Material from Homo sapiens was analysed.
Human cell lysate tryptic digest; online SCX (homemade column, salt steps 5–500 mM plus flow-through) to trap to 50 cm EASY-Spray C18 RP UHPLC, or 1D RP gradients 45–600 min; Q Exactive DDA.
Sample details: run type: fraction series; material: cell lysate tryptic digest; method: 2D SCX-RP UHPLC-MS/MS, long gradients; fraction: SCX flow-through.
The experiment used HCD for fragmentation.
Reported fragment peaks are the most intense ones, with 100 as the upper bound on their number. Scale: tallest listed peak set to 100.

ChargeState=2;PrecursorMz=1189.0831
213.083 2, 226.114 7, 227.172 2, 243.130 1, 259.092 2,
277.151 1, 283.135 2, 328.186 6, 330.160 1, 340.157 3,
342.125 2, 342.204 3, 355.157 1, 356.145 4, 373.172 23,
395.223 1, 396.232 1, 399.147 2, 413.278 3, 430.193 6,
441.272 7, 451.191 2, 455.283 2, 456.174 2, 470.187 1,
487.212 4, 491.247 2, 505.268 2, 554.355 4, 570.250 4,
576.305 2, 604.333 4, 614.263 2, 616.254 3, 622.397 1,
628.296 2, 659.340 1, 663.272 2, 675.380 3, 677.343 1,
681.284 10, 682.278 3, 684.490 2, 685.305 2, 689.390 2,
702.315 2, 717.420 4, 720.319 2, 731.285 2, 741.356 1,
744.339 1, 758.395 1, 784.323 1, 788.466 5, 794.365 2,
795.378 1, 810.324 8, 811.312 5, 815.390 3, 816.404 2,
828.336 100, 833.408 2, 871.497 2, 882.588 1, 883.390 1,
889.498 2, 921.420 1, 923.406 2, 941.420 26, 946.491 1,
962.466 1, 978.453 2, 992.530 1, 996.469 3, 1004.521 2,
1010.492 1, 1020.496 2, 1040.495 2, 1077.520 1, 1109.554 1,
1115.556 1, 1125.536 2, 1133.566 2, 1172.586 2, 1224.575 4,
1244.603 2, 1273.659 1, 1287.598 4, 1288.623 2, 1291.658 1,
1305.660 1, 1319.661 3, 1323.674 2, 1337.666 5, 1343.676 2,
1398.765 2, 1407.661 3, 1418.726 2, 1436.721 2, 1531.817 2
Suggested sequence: IVDILYATDEGFVIPDEGGPQE
Conf.: 0.99
Modified residues: none
Calculated monoisotopic mass: 2376.1373 Da
Explained intensity: 66%
Source protein: Microtubule-associated protein RP/EB family member 1 (MAPRE1, Q15691)
Location: 242-263
Order not fixed by the main ion series: I1-D3, G11-F12, P20-E22
Ions assigned: 828.34: y8, 941.42: y9, 373.17: y3, 810.32: y8-H2O, 441.27: b4, 430.19: y4, 328.19: b3, 1337.67: b12, 811.31: y8-NH3, 788.47: b7, 717.42: b6, 356.15: y3-NH3, 487.21: y5, 554.36: b5, 616.25: y6, 342.20: DIL internal, 413.28: a4, 1319.66: b12-H2O, 1436.72: b13, 1040.50: y10, 1418.73: b13-H2O, 456.17: PDEGG internal, 1133.57: b10, 1004.52: b9, 259.09: y2-NH3, 505.27: DILY internal, 871.50: b8-H2O, 1172.59: b11-H2O, 1244.60: y12, 1531.82: b14-H2O, 923.41: y9-H2O, 889.50: b8, 731.29: y7, 1115.56: b10-H2O, 355.16: y3-H2O, 470.19: y5-NH3